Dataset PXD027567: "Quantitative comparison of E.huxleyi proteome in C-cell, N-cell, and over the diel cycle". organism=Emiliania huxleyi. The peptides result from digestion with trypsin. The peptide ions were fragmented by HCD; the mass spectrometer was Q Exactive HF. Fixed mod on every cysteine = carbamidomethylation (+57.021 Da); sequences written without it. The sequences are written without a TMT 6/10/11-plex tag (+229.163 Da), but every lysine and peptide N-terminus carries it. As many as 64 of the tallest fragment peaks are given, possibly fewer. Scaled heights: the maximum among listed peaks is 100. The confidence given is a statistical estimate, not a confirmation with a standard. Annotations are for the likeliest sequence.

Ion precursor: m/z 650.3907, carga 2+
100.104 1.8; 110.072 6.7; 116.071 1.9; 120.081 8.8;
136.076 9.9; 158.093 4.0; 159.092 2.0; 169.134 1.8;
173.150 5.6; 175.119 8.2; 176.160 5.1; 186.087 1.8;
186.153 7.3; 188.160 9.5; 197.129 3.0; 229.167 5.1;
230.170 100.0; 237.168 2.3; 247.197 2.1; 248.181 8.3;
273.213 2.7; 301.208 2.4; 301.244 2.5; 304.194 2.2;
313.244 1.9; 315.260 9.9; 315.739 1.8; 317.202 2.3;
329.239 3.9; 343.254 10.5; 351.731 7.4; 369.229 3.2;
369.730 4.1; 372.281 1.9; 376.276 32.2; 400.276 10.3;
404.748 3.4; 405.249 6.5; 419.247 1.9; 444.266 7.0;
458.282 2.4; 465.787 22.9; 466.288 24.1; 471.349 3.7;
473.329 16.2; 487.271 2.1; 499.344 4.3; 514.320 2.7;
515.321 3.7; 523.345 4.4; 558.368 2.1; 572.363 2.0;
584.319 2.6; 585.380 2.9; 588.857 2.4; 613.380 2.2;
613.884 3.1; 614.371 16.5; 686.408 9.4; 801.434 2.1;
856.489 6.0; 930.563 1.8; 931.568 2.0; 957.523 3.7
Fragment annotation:
- 376.276: y1
- 523.345: y2
- 686.408: y3
- 801.434: y4
- 957.523: y6
- 343.254: b1
- 400.276: b2
- 499.344: b3
- 614.371: b4
- 315.260: a1
- 372.281: a2
- 471.349: a3
- 120.081: Imm-F
- 136.076: Imm-Y
- 230.170: cleaved tag
Leading candidate: LGVDYFK
Confidence: very high
Also possible: none close
Molecular formula: C57[13C]8H100N10[15N]2O15; Backbone bonds with an ion: 6 of 6; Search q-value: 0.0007